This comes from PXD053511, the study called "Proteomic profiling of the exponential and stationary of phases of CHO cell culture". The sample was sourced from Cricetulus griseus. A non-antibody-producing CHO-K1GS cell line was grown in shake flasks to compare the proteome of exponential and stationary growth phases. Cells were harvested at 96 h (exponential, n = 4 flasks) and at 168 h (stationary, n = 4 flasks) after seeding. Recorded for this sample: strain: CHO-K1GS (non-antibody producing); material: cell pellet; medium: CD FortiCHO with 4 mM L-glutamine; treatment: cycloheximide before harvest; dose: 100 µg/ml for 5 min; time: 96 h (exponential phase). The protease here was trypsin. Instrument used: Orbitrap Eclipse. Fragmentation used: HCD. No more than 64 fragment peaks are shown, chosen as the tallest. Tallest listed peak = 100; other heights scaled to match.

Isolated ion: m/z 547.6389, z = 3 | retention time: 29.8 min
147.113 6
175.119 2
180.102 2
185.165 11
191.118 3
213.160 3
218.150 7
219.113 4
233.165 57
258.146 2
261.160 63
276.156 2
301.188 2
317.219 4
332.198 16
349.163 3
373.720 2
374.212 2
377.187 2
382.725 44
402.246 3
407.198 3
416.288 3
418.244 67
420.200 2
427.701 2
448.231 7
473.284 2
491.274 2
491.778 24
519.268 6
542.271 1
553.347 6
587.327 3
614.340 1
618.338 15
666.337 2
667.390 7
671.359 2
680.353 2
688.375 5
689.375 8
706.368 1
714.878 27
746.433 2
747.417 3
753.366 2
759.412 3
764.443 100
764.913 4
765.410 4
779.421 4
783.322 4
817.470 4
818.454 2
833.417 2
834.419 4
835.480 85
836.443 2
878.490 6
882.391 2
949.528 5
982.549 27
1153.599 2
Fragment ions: 147.113 y1 | 276.156 y2 | 614.340 y10 2+ | 671.359 y11 2+ | 714.878 y12 2+ | 213.160 b2 | 1153.599 b10 | 258.146 y2-H2O | 706.368 y12-NH3 2+ | 185.165 a2
Peptide candidates:
1) LVSNETQRPQLVEK, 90%
Mods: none | Chemical formula: C70H121N21O24 | Monoisotopic mass: 1639.8893 Da | Error: +3.4 ppm | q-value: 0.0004 | Protein: Nondiscriminating glutamyl-tRNA synthetase EARS2, mitochondrial (Ears2, G3IIV1) | Species: Cricetulus griseus | Neutral mass: 1639.895 Da | Residues the ladder does not order: L1-V2, E5-Q10, L11-V12
Further peaks fit a co-eluting peptide: IFAPNHVVAK [z=2] - 218.150 y2 | 261.160 b2 | 317.219 y3 | 332.198 b3 | 416.288 y4 | 553.347 y5 | 667.390 y6 | 680.353 b6 | 764.443 y7 | 779.421 b7 | 835.480 y8 | 878.490 b8 | 949.528 b9 | 982.549 y9